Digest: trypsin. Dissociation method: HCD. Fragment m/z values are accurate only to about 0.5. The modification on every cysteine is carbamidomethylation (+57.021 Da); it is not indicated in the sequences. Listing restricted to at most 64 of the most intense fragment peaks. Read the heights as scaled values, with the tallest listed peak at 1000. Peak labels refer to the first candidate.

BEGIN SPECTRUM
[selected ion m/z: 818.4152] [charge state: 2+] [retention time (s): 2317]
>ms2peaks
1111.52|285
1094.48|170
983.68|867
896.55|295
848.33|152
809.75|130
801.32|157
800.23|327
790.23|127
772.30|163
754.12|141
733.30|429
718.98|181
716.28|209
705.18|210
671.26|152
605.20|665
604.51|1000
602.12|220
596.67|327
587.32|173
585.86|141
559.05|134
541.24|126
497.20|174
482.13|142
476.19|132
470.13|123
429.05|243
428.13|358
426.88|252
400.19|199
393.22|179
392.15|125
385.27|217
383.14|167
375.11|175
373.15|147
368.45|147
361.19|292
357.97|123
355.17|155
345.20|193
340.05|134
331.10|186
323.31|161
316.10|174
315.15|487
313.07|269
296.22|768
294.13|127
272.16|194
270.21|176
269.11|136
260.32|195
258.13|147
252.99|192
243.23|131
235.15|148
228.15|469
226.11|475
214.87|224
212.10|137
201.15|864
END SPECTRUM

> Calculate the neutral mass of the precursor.
1634.816 Da, obtained as 2 × (m/z − 1.00728).

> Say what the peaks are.
260.32 is y2+ | 361.19 is y3+ | 604.51 is y5+ | 733.30 is y6+ | 896.55 is y7+ | 983.68 is y8+ | 1111.52 is y9+ | 605.20 is y10++ | 201.15 is b2+ | 428.13 is b4+ | 243.23 is y2-NH3+ | 587.32 is y5-NH3+ | 716.28 is y6-NH3+ | 1094.48 is y9-NH3+ | 296.22 is b3-H2O+ | 400.19 is a4+ | 809.75 is p-H2O++

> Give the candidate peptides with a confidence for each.
ISINPQSYENETLK
Reliability: 0.99

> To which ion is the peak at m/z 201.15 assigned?
Ion: b2+. m/z: 201.15. Corresponds to the first 2 residues (IS), charge 1+.

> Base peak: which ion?
The ion y5+ accounts for m/z 604.51: the last 5 residues (NETLK), charge 1+.

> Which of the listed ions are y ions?
y2, y3, y5, y6, y7, y8, y9 and y10.

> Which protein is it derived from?
Oxygen-independent coproporphyrinogen-III oxidase-like protein HemZ (hemZ, Q796V8), residues 290 to 303.